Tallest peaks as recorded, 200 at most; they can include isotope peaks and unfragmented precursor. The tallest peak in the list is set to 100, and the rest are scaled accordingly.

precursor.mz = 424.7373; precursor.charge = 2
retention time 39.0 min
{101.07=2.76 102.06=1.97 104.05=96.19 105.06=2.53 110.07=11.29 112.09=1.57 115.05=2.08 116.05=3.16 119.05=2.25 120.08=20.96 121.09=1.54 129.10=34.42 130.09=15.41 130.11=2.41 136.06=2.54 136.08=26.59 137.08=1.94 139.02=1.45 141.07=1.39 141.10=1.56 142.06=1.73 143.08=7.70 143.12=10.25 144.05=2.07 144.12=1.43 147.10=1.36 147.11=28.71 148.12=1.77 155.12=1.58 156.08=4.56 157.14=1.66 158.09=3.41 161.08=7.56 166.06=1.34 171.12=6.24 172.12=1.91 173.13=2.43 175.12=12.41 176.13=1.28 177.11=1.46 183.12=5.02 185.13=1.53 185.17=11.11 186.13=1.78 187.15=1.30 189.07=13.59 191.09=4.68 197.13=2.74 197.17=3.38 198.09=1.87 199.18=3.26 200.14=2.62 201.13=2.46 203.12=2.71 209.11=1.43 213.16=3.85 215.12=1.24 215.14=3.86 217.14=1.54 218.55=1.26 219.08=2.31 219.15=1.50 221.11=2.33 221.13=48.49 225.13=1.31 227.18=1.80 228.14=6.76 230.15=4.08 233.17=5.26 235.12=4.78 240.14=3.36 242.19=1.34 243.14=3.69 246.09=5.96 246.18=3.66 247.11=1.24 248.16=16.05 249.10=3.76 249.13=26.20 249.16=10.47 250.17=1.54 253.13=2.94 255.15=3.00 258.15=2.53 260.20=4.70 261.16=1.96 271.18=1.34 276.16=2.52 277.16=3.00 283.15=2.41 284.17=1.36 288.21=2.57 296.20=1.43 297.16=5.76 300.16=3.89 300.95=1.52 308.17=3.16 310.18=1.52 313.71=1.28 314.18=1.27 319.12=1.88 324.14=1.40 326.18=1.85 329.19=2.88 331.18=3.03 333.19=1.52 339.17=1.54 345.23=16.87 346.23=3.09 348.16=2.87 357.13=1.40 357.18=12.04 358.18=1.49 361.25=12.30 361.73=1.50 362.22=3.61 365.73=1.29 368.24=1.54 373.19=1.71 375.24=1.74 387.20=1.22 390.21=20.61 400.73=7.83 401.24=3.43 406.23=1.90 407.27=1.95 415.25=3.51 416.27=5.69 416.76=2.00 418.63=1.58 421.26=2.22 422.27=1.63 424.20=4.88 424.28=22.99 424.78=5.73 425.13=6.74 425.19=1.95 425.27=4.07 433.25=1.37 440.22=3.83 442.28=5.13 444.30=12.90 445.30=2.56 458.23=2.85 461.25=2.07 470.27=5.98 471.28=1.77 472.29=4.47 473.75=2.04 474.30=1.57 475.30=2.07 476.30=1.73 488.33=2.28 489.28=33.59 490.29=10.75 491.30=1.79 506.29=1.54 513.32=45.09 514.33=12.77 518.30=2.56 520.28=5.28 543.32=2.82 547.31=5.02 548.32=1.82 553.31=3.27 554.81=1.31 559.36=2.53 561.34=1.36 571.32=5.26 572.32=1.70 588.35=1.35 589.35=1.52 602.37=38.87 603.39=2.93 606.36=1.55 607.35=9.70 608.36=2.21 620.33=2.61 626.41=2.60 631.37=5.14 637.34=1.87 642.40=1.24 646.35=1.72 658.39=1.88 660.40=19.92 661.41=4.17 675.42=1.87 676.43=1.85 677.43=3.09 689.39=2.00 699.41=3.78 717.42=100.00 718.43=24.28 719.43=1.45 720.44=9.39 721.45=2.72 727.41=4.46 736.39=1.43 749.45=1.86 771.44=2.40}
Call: MGGIELTK
Certainty: 99%
Alternatives: none
Elemental formula: C36H65N9O12S
Calculated monoisotopic mass: 847.4473 Da
Precursor mass error: +15.0 ppm
Intensity explained: 35%
Protein match: DUF1456 family protein (RAK27_14875, A0AAW9K6V1)
Residues: 27-34
Order taken from the database: none
Interpreted peaks:
y1	147.11
y2	248.16
y3	361.25
y4	490.29
y6	660.40
y7	717.42
b2	189.07
b3	246.09
y1-H2O	129.10
y1-NH3	130.09
y2-H2O	230.15
y4-H2O	472.29
y6-H2O	642.40
y7-H2O	699.41
a2	161.08
int(GGI)	228.14
int(GIE)	300.16
int(GGIE)	357.18
imm E	102.06
imm M	104.05
imm M isotope	105.06
y1-H2O isotope	130.11
y1 isotope	148.12
int(GGIE) isotope	358.18
y4 isotope	491.30
y6 isotope	661.41
y7 isotope	718.43
y7 2nd isotope	719.43
Looks chimeric with: KLAEFLK, charge 2, m/z 424.77; its peaks: b2 242.19, y2 260.20, y3 407.27, b4 442.28, b5 589.35, y5 607.35, y6 720.44

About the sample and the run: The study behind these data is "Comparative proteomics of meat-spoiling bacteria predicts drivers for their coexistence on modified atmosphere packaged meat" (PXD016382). Experimental condition: material: bacterial cells; medium: meat simulation medium; time: exponential growth phase. Digested with trypsin. Fragmentation was carried out by HCD, with Q Exactive HF-X as the instrument.